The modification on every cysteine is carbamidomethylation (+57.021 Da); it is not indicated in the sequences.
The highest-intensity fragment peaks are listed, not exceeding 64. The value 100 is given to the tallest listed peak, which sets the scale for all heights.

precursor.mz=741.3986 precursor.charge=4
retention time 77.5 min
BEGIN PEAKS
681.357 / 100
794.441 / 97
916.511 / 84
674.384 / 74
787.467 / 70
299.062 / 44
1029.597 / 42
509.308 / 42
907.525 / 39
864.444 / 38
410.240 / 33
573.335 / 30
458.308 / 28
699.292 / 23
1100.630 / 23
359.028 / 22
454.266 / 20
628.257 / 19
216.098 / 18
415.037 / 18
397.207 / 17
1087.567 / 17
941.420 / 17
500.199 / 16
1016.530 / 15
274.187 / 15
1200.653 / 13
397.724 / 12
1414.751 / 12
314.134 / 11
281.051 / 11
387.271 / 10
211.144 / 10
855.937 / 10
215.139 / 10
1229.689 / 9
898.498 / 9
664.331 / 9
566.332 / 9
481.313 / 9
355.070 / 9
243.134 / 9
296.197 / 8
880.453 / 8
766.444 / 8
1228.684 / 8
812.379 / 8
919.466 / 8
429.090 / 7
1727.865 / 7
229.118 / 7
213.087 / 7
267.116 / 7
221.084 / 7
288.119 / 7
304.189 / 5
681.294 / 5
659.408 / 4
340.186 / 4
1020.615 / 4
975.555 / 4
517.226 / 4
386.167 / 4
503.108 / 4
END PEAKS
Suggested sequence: [+26.0157]-LGVNVGDLLISQPDTGEQALEITDALVR, probability 0.85
Modified residues: an acetaldehyde adduct on the N-terminus
Calculated monoisotopic mass: 2961.5659 Da
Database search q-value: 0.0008
Protein's organism: Cupriavidus necator
Assignments:
213.087,internal PD
215.139,internal IT
216.098,internal SQ
229.118,internal DL
243.134,internal LE
274.187,y2
288.119,internal TGE
296.197,b3
314.134,internal PDT
386.167,internal NVGD
387.271,y3
410.240,b4
458.308,y4
481.313,a5
500.199,internal PDTGE
509.308,b5
566.332,b6
573.335,y5
628.257,internal PDTGEQ
664.331,b7-NH3
674.384,y6
681.357,b7
766.444,a8
787.467,y7
794.441,b8
855.937,y16-NH3++
864.444,y16++
898.498,y8-H2O
907.525,b9
916.511,y8
919.466,y17-H2O++
1020.615,b10
1029.597,y9
1100.630,y10
1228.684,y11
1229.689,y11 M+1
1414.751,y13

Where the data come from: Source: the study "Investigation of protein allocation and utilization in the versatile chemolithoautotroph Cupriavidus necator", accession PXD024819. The material is from Cupriavidus necator H16. Sample details: strain: H16 (DSM 428); genome: GCA_000009285.2; material: whole cells; setting: chemostat steady state; medium: minimal medium, ammonium limitation (fructose carbon source); dilution rate: 0.25 per hour. Proteins were subjected to digestion with trypsin. Fragmentation was carried out by HCD, with Q Exactive HF as the instrument.